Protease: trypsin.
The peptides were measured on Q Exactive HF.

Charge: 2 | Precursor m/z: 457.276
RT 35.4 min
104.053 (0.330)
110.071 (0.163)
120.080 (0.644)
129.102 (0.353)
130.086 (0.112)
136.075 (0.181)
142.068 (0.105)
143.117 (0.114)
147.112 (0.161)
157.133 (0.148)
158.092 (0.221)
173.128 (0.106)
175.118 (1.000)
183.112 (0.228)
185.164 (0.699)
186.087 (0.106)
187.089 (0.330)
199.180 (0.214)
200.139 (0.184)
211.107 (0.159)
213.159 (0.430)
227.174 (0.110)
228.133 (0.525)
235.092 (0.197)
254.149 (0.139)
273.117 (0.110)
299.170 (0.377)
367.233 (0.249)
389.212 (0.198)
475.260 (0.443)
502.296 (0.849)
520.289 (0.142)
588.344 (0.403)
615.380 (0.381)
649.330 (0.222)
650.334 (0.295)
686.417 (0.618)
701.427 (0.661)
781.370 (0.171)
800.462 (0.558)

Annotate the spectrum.
175.118: y1; 389.212: y3; 502.296: y4; 615.380: y5; 686.417: y6; 800.462: y7; 228.133: b2; 299.170: b3; 158.092: y1-NH3; 273.117: y2-NH3; 211.107: b2-NH3; 200.139: a2; 185.164: int(LV-CO); 186.087: int(NA); 199.180: int(IL-CO); 213.159: int(LV); 227.174: int(IL)

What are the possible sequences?
INAILVDR, firm

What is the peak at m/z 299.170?
The ion b3 accounts for m/z 299.170: the first 3 residues (INA), charge 1+.

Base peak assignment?
The ion y1 gives the peak at m/z 175.118; it corresponds to the last residue (R), charge 1+.